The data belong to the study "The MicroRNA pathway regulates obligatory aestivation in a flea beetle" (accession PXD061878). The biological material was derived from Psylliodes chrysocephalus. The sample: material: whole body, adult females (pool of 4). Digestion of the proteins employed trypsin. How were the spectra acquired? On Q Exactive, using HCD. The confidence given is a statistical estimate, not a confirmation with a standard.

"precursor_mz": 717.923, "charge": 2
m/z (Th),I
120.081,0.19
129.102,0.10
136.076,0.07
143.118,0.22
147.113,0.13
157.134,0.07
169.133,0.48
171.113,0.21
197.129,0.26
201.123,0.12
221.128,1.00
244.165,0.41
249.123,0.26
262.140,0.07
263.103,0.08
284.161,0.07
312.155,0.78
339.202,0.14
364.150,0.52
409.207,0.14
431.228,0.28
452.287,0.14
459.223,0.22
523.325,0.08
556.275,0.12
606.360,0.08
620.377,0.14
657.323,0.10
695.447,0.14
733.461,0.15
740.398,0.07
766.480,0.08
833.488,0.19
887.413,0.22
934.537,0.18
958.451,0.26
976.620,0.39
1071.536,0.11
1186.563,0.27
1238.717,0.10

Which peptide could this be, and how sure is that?
PVDFPIAPAVAIPK
Estimated confidence: near certain

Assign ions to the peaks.
imm F (120.08); y_1-H2O+ (129.10); y_1+ (147.11); a_2+ (169.13); b_2+ (197.13); y_2+ (244.17); a_3+ (284.16); b_3+ (312.16); internal APAV (339.20); a_4+ (431.23); internal PAVAI (452.29); b_4+ (459.22); b_5+ (556.28); y_7+ (695.45); b_7+ (740.40); y_8+ (766.48); y_10+ (976.62); y_12+ (1238.72)

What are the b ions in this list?
b2, b3, b4, b5 and b7.

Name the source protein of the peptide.
acetyl-CoA C-acetyltransferase (PSYICH_LOCUS9328, A0A9P0CYT3), residues 305 to 318.